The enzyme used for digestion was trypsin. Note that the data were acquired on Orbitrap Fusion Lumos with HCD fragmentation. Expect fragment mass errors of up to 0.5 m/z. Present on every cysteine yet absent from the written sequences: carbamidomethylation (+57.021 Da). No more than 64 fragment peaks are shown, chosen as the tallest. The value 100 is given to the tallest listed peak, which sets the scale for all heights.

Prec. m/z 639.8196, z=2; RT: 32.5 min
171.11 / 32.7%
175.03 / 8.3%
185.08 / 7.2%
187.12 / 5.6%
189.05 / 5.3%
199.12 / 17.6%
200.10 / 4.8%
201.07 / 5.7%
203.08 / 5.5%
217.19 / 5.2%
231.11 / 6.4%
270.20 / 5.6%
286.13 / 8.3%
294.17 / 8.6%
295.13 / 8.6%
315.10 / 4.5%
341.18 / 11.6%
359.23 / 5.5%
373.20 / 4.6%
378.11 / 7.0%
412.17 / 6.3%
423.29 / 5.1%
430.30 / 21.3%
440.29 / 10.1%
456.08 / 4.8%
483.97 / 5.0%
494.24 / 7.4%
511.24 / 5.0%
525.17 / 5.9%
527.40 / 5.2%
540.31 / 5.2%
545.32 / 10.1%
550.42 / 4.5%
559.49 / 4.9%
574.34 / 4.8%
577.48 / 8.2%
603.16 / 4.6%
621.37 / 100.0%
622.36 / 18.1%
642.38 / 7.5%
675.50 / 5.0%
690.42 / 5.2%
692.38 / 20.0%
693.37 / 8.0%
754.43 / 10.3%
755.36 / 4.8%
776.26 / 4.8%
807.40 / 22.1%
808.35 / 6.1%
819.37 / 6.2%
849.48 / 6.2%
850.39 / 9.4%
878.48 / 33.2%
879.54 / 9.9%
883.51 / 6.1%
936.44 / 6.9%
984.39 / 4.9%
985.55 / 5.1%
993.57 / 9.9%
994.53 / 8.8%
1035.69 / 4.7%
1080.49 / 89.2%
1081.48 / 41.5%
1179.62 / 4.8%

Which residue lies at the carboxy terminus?
Arginine [R].

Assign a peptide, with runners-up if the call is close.
VVSDADFDAALR
Confidence: near certain

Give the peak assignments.
a2 171.11; y1 175.03; b2 199.12; y2-H2O 270.20; b3 286.13; y3-H2O 341.18; y3 359.23; a4 373.20; y4-H2O 412.17; y4 430.30; y5 545.32; y6 692.38; y6 iso1 693.37; y7 807.40; y7 iso1 808.35; b8 849.48; y8 878.48; y8 iso1 879.54; y9 993.57; y10 1080.49; y10 iso1 1081.48; y11 1179.62

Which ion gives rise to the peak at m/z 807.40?
m/z: 807.40 | Ion: y7 | Description: the last 7 residues (DFDAALR), charge 1+

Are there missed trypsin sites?
The peptide contains none.